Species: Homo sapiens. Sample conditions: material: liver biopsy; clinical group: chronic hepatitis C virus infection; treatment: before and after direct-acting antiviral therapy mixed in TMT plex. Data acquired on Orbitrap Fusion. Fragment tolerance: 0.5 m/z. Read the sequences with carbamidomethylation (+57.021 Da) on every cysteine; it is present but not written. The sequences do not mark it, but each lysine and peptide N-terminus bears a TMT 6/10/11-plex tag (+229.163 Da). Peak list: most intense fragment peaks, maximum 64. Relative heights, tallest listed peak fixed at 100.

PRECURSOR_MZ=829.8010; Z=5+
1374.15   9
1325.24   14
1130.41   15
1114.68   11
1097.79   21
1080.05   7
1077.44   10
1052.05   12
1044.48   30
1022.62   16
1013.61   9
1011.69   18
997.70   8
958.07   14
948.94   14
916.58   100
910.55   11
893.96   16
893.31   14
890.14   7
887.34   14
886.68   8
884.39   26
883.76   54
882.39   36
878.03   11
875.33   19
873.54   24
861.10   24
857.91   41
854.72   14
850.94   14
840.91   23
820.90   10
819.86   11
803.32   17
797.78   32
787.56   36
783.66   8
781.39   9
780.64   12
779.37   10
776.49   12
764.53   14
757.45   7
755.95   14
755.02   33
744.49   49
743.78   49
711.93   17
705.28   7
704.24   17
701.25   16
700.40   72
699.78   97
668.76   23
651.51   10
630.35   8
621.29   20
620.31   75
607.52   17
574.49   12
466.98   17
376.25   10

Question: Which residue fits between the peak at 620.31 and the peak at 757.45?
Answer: A residue mass of 137.06, that of histidine (H), matches the observed gap of 137.14.

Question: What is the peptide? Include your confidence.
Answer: {"EDDDVIVNKPHVS(ph)DEEEEEPPFYHHPFK": "almost certain"}

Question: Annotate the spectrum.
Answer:
m/z 376.25: y1
m/z 620.31: y3
m/z 621.29: y3 isotope
m/z 651.51: y8²⁺
m/z 699.78: y9²⁺
m/z 704.24: b4
m/z 705.28: b4 isotope
m/z 755.02: b16-H3PO4³⁺
m/z 757.45: y4
m/z 764.53: y10²⁺
m/z 787.56: b16³⁺
m/z 797.78: b17-H3PO4³⁺
m/z 803.32: b5
m/z 861.10: b11²⁺
m/z 873.54: b18³⁺
m/z 883.76: b19-H3PO4³⁺
m/z 887.34: y19³⁺
m/z 916.58: b6 or b19³⁺
m/z 958.07: y13²⁺
m/z 1013.61: y14-H2O²⁺
m/z 1022.62: y14²⁺
m/z 1044.48: y21³⁺
m/z 1077.44: y22³⁺
m/z 1080.05: y15²⁺
m/z 1114.68: y16-H3PO4²⁺
m/z 1130.41: b24³⁺
m/z 1325.24: b19-H3PO4²⁺
m/z 1374.15: b19²⁺ or b20-H3PO4²⁺